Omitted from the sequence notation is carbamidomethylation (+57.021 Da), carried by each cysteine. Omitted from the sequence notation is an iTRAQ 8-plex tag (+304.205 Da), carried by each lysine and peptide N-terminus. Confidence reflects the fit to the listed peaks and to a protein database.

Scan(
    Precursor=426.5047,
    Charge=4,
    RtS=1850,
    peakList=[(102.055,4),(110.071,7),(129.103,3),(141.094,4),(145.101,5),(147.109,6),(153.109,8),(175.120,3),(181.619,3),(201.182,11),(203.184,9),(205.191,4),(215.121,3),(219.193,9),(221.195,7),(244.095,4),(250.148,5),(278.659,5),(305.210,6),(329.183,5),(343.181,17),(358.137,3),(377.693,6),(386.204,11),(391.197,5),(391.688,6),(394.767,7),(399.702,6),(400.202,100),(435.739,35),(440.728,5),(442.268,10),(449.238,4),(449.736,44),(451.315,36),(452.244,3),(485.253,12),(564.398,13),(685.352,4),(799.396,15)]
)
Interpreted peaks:
451.315,y1
564.398,y2
442.268,b1
250.148,b2(2+)
278.659,b3(2+)
685.352,b4
343.181,b4(2+)
799.396,b5
400.202,b5(2+)
449.736,b6(2+)
485.253,b7(2+)
391.197,b5-H2O(2+)
391.688,b5-NH3(2+)
440.728,b6-H2O(2+)
102.055,imm(E)
110.071,imm(H)
305.210,tag ion
Proposed sequence: HGGENVAAVLK
Estimated confidence: 0.99
PTMs: only the fixed ones
Elemental formula: C61[13C]14H127N21[15N]2O21
Calculated mass: 1701.9987 Da
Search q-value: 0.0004
Order not fixed by the main ion series: A8-V9

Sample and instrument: The sample was obtained from Capra hircus. The sample: strain: Anhui white goat; material: ovary; itraq mix: prepubertal and pubertal ovaries. Enzymatic digestion was performed using trypsin. Note that the instrument was Q Exactive HF.